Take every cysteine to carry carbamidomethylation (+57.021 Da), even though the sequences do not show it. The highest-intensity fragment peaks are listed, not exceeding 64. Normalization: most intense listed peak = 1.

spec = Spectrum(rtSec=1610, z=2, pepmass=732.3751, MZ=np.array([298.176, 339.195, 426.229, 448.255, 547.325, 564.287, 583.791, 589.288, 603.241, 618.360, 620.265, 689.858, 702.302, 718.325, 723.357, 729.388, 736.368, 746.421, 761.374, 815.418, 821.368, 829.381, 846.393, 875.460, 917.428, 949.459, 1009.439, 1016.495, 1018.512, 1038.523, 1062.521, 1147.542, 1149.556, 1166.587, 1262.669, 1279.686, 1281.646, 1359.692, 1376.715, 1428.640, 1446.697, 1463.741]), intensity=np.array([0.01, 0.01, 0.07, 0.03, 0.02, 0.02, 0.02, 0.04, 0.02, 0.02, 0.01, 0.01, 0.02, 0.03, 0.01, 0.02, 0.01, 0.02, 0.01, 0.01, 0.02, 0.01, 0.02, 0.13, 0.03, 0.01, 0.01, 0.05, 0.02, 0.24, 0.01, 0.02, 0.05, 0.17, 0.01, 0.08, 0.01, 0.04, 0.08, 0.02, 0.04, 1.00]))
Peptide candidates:
  SPIQYEQAVMVAK	99%
Modifications: none | Molecular formula: C65H106N16O20S | Matched intensity: 88% | Cleavages seen: 10 of 12 | Organism: Periconia digitata | Precursor neutral mass: 1462.736 Da | Termini: one end was not made by the enzyme
Ions assigned: 448.255 [y4]; 547.325 [y5]; 618.360 [y6]; 746.421 [y7]; 875.460 [y8]; 1038.523 [y9]; 1166.587 [y10]; 583.791 [y10^2+]; 1279.686 [y11]; 1376.715 [y12]; 298.176 [b3]; 426.229 [b4]; 589.288 [b5]; 718.325 [b6]; 846.393 [b7]; 917.428 [b8]; 1016.495 [b9]; 1147.542 [b10]; 729.388 [y7-NH3]; 1149.556 [y10-NH3]; 1359.692 [y12-NH3]; 829.381 [b7-NH3]; 1463.741 [p]

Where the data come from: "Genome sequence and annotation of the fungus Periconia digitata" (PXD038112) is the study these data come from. Sample from Periconia digitata. Recorded for this sample: strain: Y3 (CNCM I-4278); material: mycelium. Enzyme used for proteolysis: trypsin. Tandem mass spectra were obtained on timsTOF Pro.